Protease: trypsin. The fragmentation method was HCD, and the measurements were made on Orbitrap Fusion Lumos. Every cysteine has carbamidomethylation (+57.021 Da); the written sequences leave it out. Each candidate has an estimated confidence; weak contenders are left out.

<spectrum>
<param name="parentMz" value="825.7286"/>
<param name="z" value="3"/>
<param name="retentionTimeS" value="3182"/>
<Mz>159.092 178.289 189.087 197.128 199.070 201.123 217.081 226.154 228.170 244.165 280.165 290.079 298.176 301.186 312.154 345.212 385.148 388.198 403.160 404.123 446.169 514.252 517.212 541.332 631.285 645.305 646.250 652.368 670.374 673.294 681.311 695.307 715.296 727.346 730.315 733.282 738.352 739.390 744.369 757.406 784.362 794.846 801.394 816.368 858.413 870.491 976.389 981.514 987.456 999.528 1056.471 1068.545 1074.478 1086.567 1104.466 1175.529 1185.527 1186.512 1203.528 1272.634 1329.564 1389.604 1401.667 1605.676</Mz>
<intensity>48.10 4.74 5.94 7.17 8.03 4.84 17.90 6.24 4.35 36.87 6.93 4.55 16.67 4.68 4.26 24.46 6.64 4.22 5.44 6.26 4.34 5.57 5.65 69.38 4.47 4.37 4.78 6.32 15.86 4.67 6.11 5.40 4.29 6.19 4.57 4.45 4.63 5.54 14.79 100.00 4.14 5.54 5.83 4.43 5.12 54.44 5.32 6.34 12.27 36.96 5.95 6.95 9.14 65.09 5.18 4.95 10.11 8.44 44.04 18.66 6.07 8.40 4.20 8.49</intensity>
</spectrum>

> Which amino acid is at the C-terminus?
Lysine, i.e. K.

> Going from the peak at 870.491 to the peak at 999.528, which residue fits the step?
The spacing comes out at 129.037. That corresponds to glutamate (E), residue mass 129.043.

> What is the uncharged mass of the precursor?
2474.164 Da, calculated as (m/z − 1.00728) × 3.

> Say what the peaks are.
244.165: y2 +PK, 345.212: y3 +T, 541.332: y5 +PV, 670.374: y6 +E, 757.406: y7 +S, 870.491: y8 +I, 999.528: y9 +E, 1086.567: y10 +S, 1272.634: y11 +W, 228.170: b2 +VK, 388.198: b3 +C, 631.285: b5 +EN, 744.369: b6 +L, 801.394: b7 +G, 858.413: b8 +G, 987.456: b9 +E, 1074.478: b10 +S, 1203.528: b11 +E, 1389.604: b12 +W, 695.307: b12++, 1605.676: b14 +SE, 226.154: y2-H2O, 652.368: y6-H2O, 739.390: y7-H2O, 981.514: y9-H2O, 1068.545: y10-H2O, 727.346: b6-NH3, 784.362: b7-NH3, 1056.471: b10-H2O, 1185.527: b11-H2O, 1186.512: b11-NH3, 730.315: b13-NH3++, 1175.529: a11, 189.087: int. ES-CO, 197.128: int. PV, 199.070: int. ES-H2O, 201.123: int. IS, 217.081: int. ES, 280.165: int. PVT-H2O, 290.079: int. CE, 298.176: int. PVT, 385.148: int. SEW-H2O, 403.160: int. SEW, 404.123: int. CEN, 159.092: W immonium

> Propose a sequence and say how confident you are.
VKCENLGGESEWSEISEPVTPK [secure]

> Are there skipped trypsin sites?
Yes: after K2 (1 in all).

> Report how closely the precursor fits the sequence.
We calculate m/z 825.7284, so the error is +0.2 ppm.